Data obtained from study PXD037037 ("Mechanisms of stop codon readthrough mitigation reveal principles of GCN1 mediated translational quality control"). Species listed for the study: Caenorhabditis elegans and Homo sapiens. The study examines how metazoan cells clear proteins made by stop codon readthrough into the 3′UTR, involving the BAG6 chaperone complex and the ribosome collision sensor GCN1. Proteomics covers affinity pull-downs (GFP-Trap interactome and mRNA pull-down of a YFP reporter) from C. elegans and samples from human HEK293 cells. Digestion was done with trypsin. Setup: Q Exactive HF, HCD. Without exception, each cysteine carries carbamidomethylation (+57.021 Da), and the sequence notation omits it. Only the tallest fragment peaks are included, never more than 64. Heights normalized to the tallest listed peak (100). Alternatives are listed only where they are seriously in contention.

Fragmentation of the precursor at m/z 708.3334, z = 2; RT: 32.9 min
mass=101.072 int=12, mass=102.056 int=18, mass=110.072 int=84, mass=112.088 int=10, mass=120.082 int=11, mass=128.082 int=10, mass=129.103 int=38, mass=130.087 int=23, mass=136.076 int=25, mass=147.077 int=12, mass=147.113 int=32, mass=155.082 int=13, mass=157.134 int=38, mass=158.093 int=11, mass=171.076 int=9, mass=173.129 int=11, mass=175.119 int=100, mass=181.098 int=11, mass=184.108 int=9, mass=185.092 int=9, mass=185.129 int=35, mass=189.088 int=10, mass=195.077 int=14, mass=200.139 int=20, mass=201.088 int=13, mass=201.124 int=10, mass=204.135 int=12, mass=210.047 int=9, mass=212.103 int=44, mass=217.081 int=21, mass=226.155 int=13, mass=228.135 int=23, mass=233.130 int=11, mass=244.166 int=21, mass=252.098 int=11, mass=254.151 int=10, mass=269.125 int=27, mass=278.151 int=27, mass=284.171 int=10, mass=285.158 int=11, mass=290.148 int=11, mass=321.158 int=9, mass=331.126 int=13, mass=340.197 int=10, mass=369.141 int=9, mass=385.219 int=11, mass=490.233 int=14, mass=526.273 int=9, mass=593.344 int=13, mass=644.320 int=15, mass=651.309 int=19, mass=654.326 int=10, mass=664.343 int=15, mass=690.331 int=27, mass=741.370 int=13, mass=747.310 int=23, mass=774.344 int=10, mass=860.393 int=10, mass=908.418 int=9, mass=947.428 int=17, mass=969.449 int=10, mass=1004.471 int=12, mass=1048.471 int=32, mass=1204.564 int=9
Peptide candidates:
* NPGVTSISCDTHK - 99%
Modifications: only the fixed ones
Precursor mass error: +0.8 ppm
Matched intensity: 36%
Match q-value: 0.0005
Source protein: Sphingosine-1-phosphate lyase (spl-1, Q9Y194)
Measured neutral mass: 1414.652 Da
Fragment matches:
110.072	imm. H
129.103	y1-H2O
130.087	y1-NH3
147.113	y1
184.108	a2
195.077	b2-NH3
212.103	b2
252.098	b3-NH3
254.151	int(PGV)
269.125	b3
284.171	y2
385.219	y3
651.309	y12^2
747.310	y6
860.393	y7
947.428	y8
1048.471	y9
1204.564	y11